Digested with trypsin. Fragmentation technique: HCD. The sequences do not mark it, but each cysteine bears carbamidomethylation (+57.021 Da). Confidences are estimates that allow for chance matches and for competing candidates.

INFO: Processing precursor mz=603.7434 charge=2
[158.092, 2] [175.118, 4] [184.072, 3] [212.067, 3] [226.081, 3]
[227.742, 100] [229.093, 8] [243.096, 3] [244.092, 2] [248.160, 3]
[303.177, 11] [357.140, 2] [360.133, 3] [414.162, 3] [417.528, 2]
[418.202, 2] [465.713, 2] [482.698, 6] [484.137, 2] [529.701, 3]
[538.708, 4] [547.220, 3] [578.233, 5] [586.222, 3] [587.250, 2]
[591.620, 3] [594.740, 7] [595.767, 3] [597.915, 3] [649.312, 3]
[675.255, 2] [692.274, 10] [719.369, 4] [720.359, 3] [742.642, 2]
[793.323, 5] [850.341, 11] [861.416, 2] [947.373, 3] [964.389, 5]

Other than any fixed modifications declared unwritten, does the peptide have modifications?
Yes. Present: acetylation on the N-terminus.

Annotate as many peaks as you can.
158.092 y1-17, 175.118 y1, 243.096 b2, 303.177 y2, 357.140 b3, 414.162 b4, 418.202 y3, 482.698 y8^2, 538.708 y9-17^2, 547.220 y9^2, 578.233 y4, 594.740 precursor-18^2, 675.255 y5-17, 692.274 y5, 793.323 y6, 850.341 y7, 964.389 y8

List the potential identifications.
(ac)-AENGTNCDQR (almost certain)

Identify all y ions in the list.
y1, y2, y3, y4, y5, y6, y7, y8 and y9.

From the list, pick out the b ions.
b2, b3 and b4.